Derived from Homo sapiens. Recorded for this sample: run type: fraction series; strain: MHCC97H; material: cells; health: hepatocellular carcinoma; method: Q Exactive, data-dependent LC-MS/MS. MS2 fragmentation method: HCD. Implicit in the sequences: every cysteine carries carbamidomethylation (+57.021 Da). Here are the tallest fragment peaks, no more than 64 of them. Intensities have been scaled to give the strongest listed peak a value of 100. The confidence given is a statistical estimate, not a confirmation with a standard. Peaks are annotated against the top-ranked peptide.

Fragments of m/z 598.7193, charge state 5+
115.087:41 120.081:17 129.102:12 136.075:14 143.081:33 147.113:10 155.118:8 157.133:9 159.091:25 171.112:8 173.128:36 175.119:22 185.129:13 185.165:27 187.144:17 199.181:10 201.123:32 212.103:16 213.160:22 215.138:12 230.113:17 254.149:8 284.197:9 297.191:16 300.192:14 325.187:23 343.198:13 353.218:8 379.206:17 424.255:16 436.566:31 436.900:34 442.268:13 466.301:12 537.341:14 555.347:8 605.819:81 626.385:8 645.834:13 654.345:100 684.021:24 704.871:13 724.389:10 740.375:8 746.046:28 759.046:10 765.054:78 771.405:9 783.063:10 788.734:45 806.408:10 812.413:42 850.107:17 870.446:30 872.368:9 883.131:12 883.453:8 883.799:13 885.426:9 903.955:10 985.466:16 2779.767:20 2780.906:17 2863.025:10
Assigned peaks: 175.119 (y1+), 379.206 (y3+), 870.446 (y8+), 605.819 (y11++), 654.345 (y12++), 436.566 (y12+++), 704.871 (y13++), 903.955 (y17++), 684.021 (y19+++), 746.046 (y20+++), 765.054 (y21+++), 788.734 (y22+++), 812.413 (y23+++), 850.107 (y24+++), 883.131 (y25+++), 143.081 (b2+), 230.113 (b3+), 343.198 (b4+), 442.268 (b5+), 555.347 (b6+), 626.385 (b7+), 645.834 (y12-NH3++), 212.103 (b3-H2O+), 325.187 (b4-H2O+), 424.255 (b5-H2O+), 537.341 (b6-H2O+), 115.087 (a2+), 157.133 (internal-LA-CO), 173.128 (internal-SI-CO), 185.129 (internal-LA), 185.165 (internal-IV-CO), 201.123 (internal-SI), 213.160 (internal-IV), 284.197 (internal-VLA), 300.192 (internal-SIV), 120.081 (immonium F), 159.091 (immonium W), 436.900 (y12+++ isotope)
Interpretation: AASIVLAAGWSRPETATPPSRPPPAEGFR
Est. probability: 0.99
Molecular formula: C134H209N39O39
Theoretical neutral mass: 2988.5570 Da
Matched intensity: 77%
Source protein: Acyl-coenzyme A diphosphatase NUDT19 (NUDT19, A8MXV4)
Position in protein: 15-43
Protein's organism: Homo sapiens
Observed mass: 2988.560 Da
Order not shown by the fragments: S11-R12, P13-A16, P19-R21, P22-E26, G27-F28